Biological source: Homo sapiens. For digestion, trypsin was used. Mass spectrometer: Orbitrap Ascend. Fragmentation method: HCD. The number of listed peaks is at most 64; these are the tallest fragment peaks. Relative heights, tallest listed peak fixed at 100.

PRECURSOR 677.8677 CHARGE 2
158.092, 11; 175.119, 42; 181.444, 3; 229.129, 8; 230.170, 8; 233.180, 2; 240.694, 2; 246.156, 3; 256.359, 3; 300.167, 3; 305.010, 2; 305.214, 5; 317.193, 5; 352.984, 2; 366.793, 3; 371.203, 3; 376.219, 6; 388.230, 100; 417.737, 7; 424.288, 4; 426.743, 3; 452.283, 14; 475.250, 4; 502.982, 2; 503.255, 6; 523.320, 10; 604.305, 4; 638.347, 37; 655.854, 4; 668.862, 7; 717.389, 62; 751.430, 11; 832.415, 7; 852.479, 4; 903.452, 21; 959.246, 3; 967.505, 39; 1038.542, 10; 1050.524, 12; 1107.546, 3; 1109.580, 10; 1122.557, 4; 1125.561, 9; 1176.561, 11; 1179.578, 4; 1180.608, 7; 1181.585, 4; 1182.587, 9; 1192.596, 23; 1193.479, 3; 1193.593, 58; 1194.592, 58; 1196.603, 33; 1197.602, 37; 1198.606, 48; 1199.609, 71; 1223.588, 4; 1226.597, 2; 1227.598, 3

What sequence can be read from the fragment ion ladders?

The precursor, m/z 677.8677 with charge state 2+, has neutral mass 1353.721 Da.

y series, C-terminal residue first, counted from water plus a proton (19.018):
y1 175.119: +156.101 = R
y2 246.156: +71.037 = A
y3 317.193: +71.037 = A
y4 388.230: +71.037 = A
y5 503.255: +115.025 = D
y6 604.305: +101.050 = T
y7 717.389: +113.084 = L/I
y8 832.415: +115.026 = D
y9 903.452: +71.037 = A
From the last y ion to the whole peptide (MH+): 451.28 = F with the terminal +304.21

b ladder, starting at 1.007 for a proton, read from the N-terminus:
b1 452.283: +451.276 = F with the terminal +304.21
b2 523.320: +71.037 = A
b3 638.347: +115.027 = D
b4 751.430: +113.083 = L/I
b5 852.479: +101.049 = T
b6 967.505: +115.026 = D
b7 1038.542: +71.037 = A
b8 1109.580: +71.038 = A
b9 1180.608: +71.028 = A
Remaining mass between the last b ion and MH+ - H2O: 156.11 = R

Matched to [+304.2071]-FADLTDAAAR, 1353.721 Da calc. The steps do not tell L from I, so the letters chosen there are not shown by the ladders.

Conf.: 99%
Fragment assignments: 158.09 -> y1-NH3, 175.12 -> y1, 229.13 -> y2-NH3, 246.16 -> y2, 300.17 -> y3-NH3, 305.21 -> intact tag, 317.19 -> y3, 371.20 -> y4-NH3, 388.23 -> y4, 424.29 -> a1, 452.28 -> b1, 503.26 -> y5, 523.32 -> b2, 604.31 -> y6, 638.35 -> b3, 668.86 -> prec-H2O++, 717.39 -> y7, 751.43 -> b4, 832.42 -> y8, 852.48 -> b5, 903.45 -> y9, 967.51 -> b6, 1038.54 -> b7, 1109.58 -> b8, 1180.61 -> b9